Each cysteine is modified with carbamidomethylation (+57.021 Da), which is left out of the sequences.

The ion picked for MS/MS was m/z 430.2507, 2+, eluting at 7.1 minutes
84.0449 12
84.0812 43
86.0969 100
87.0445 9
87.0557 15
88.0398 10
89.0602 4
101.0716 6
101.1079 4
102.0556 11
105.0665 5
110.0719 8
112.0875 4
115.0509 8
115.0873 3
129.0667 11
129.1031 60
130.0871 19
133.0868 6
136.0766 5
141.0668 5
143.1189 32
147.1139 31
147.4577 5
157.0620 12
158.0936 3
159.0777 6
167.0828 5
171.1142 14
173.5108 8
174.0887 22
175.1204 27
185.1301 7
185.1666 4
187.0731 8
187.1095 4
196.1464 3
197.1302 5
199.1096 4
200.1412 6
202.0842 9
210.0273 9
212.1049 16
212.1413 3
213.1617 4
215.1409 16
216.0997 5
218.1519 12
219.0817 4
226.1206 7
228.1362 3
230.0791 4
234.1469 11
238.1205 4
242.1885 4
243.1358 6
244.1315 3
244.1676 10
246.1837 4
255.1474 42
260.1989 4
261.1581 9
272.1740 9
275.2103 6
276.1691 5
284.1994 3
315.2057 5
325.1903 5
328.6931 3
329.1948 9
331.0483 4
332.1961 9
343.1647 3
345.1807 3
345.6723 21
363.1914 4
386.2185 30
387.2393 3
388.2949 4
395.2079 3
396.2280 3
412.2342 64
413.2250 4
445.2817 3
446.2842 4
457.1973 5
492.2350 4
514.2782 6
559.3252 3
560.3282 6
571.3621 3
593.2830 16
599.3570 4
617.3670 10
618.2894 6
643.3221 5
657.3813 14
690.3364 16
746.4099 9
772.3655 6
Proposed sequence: LENDLKK
Probability: 95%
Modifications: none
Elemental formula: C37H66N10O13
Theoretical neutral mass: 858.4811 Da
Precursor error: +6.7 ppm
Cleavages seen: 5 of 6
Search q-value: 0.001
Protein: rRNA-processing protein EBP2 (EBP2, P36049)
Residues: 23-29
Species: Saccharomyces cerevisiae
Observed mass: 858.487 Da
Residues whose order the peaks leave open: N3-D4
Peaks accounted for: 84.0449 -> Imm-E-H2O; 84.0812 -> Imm-K-NH3; 86.0969 -> Imm-L/I; 87.0557 -> Imm-N; 88.0398 -> Imm-D; 101.1079 -> Imm-K; 102.0556 -> Imm-E; 129.1031 -> y1-H2O; 130.0871 -> y1-NH3; 147.1139 -> y1; 215.1409 -> a2; 243.1358 -> b2; 275.2103 -> y2; 388.2949 -> y3; 599.3570 -> y5-H2O; 617.3670 -> y5; 746.4099 -> y6

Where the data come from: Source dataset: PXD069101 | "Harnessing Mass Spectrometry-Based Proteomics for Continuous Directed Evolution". The biological material was derived from Saccharomyces cerevisiae. Sample details: method: nano C18 LC, Orbitrap Fusion DDA, label-free. Digestion was done with trypsin. Dissociation method: HCD.